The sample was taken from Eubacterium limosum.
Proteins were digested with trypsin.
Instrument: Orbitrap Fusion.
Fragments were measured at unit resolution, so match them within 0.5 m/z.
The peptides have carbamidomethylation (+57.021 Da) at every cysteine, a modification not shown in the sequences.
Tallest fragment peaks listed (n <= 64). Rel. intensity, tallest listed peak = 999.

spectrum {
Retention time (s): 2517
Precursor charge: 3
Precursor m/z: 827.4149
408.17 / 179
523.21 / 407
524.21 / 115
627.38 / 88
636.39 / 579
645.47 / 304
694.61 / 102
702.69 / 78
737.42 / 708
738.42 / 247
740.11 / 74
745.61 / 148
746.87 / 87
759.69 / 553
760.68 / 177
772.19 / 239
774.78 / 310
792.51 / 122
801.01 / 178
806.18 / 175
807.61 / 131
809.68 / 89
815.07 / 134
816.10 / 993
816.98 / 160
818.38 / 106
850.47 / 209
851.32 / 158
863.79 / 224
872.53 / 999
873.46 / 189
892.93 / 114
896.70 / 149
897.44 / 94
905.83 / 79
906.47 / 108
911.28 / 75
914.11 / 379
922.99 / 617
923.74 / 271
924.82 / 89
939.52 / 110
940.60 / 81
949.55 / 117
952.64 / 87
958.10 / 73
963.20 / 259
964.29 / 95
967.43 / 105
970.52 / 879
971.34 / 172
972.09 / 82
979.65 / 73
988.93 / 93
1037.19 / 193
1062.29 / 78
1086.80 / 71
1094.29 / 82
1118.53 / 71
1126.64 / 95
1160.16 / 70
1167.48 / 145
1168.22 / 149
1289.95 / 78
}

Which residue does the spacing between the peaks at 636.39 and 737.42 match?
The residue matching the gap of 101.03 is threonine (T), residue mass 101.05.

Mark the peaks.
408.17 (y3) | 523.21 (y4) | 636.39 (y5) | 737.42 (y6) | 850.47 (y7) | 905.83 (y15++) | 1062.29 (y18++) | 1126.64 (y19++) | 645.47 (b11++) | 759.69 (b13++) | 816.10 (b14++) | 872.53 (b15++) | 922.99 (b16++) | 979.65 (b17++) | 1037.19 (b18++) | 1094.29 (b19++) | 1167.48 (b20++) | 914.11 (b16-H2O++) | 970.52 (b17-H2O++) | 524.21 (y4 iso1) | 738.42 (y6 iso1)

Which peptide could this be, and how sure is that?
1. DIEEAISEMDRVELLTIDNFK (almost certain)

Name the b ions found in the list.
b11, b13, b14, b15, b16, b17, b18, b19 and b20.

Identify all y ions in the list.
y3, y4, y5, y6, y7, y15, y18 and y19.

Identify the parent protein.
Glutamyl-tRNA reductase (hemA, A0AAC9QUW7), residues 277 to 297.

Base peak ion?
Peak m/z 872.53 -> b15++: the first 15 residues (DIEEAISEMDRVELL), charge 2+.